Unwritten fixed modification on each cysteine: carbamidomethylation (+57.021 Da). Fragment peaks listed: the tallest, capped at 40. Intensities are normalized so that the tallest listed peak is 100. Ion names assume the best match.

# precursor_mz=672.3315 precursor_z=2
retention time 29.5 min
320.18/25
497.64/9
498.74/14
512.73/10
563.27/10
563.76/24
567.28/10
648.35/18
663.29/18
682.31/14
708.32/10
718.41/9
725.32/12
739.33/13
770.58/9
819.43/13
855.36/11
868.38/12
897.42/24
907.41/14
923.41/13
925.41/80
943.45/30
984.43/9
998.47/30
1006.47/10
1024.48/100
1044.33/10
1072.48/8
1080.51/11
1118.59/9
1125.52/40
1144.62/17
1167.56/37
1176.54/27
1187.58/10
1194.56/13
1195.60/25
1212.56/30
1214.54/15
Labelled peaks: 320.18: y3, 512.73: b10^2+, 563.27: b11^2+, 682.31: b7, 739.33: b8, 897.42: a9, 907.41: b9-H2O, 925.41: b9, 943.45: y9, 1006.47: b10-H2O, 1024.48: b10, 1072.48: y10, 1125.52: b11, 1167.56: y11-H2O, 1194.56: b12-H2O, 1212.56: b12
Peptide matches:
- GTLEGHSGWVTSL [high]
Modified residues: none
Chemical formula: C59H90N16O20
Calculated mass: 1342.6517 Da
Mass error: -2.4 ppm
Matched intensity: 57%
Protein match: Guanine nucleotide-binding protein subunit beta-like protein (PDIGIT_LOCUS3301, A0A9W4U5K9)
Protein positions: 9-21
Cleavage: one end was not made by the enzyme
Order not fixed by the main ion series: G1-L3, G5-S7

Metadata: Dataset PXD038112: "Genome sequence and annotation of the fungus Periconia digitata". The sample material stems from Periconia digitata. Proteomic data were generated to support genome annotation of the fungus Periconia digitata, grown in several liquid media. Mycelium proteins were extracted sequentially with different buffers and analysed by LC-MS/MS. Experimental condition: strain: Y3 (CNCM I-4278); material: mycelium. Digestion: trypsin. Note that the instrument was timsTOF Pro.